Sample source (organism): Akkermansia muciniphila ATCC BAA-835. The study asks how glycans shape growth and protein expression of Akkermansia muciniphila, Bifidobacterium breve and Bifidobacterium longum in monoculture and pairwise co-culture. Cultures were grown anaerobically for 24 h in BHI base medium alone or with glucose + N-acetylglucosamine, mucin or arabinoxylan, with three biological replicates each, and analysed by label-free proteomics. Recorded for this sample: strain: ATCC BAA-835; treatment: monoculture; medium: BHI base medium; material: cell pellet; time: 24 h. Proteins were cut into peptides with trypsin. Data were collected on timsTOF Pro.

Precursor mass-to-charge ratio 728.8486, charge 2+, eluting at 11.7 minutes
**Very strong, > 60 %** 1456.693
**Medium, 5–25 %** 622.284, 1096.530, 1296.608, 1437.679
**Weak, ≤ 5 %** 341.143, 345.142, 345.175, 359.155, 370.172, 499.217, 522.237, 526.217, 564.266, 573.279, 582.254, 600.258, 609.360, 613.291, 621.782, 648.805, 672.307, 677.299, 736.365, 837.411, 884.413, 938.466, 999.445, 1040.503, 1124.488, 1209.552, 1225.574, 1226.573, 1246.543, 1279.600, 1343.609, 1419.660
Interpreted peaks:
609.360: y5
884.413: y7
999.445: y8
564.266: y9++
621.782: y10++
1343.609: y11
672.307: y11++
573.279: b5
1124.488: b9
1456.693: precursor
ID: LTDKDC[+57.0215]DYISVK 90%
Modifications: carbamidomethylation on C6 | Calculated monoisotopic mass: 1455.6915 Da | Precursor mass error: -6.1 ppm | Explained intensity: 56% | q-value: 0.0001